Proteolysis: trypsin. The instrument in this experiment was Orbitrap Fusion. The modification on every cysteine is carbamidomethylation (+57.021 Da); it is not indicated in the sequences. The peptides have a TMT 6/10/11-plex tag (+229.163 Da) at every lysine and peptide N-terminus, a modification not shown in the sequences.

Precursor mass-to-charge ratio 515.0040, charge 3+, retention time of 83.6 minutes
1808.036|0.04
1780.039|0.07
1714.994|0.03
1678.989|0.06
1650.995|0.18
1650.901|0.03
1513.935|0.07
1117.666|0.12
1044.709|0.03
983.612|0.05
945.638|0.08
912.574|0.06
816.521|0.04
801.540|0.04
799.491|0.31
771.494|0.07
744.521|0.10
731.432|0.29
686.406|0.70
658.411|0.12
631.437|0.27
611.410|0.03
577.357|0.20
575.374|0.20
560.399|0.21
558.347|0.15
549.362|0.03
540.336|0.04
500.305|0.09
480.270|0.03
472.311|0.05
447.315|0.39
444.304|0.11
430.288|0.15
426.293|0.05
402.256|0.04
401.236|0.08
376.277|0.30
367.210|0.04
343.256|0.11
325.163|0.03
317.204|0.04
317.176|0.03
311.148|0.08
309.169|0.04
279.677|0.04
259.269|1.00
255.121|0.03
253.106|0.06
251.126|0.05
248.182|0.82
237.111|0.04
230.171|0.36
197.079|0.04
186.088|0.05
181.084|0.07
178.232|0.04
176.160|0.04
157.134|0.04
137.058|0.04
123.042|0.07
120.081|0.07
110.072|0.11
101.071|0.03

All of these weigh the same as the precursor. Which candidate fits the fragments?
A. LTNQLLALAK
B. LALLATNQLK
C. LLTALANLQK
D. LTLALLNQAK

It's A: LTNQLLALAK. Compare the matched b and y ions: 12 for A, 2 for B, 2 for C and 5 for D.

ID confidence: very high
Fragment assignments:
y1: 376.277
y2: 447.315
y3: 560.399
y4: 631.437
y5: 744.521
b1: 343.256
b2: 444.304
b3: 558.347
b4: 686.406
b5: 799.491
b6: 912.574
b7: 983.612
y2-NH3: 430.288
b2-H2O: 426.293
b3-H2O: 540.336
a4: 658.411
a5: 771.494
immonium Q: 101.071
whole tag: 230.171